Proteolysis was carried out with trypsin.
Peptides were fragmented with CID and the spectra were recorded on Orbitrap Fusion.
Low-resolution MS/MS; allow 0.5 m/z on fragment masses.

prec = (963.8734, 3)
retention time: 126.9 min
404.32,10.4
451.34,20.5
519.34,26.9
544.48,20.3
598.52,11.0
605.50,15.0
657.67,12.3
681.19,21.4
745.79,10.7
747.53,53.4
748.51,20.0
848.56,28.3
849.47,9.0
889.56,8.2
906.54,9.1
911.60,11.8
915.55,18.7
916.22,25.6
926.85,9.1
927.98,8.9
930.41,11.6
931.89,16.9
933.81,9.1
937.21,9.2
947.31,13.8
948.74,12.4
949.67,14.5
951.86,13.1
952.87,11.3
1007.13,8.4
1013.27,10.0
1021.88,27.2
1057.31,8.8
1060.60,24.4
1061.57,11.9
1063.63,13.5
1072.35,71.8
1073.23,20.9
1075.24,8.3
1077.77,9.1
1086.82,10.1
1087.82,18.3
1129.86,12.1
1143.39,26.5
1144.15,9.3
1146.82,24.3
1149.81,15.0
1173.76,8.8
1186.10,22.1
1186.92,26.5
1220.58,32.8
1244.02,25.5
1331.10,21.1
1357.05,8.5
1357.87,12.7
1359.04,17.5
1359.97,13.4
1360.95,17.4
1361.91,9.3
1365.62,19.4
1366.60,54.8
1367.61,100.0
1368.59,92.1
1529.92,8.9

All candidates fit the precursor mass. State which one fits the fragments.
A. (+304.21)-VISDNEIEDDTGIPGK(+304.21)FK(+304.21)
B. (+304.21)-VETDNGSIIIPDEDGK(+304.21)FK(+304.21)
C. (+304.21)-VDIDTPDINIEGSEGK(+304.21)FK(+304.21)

Answer: C

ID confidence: near certain
Assignments:
451.34,y(1)
598.52,y(2)
1087.82,y(4)
544.48,y(4)^2+
1360.95,y(7)
915.55,y(11)^2+
1021.88,y(13)^2+
1072.35,y(14)^2+
1129.86,y(15)^2+
1186.10,y(16)^2+
1244.02,y(17)^2+
404.32,b(1)
519.34,b(2)
747.53,b(4)
848.56,b(5)
1060.60,b(7)
1173.76,b(8)
1529.92,b(11)
1146.82,b(16)^2+
1220.58,b(17)^2+
748.51,b(4) iso1
849.47,b(5) iso1
1061.57,b(7) iso1
1361.91,y(7) iso1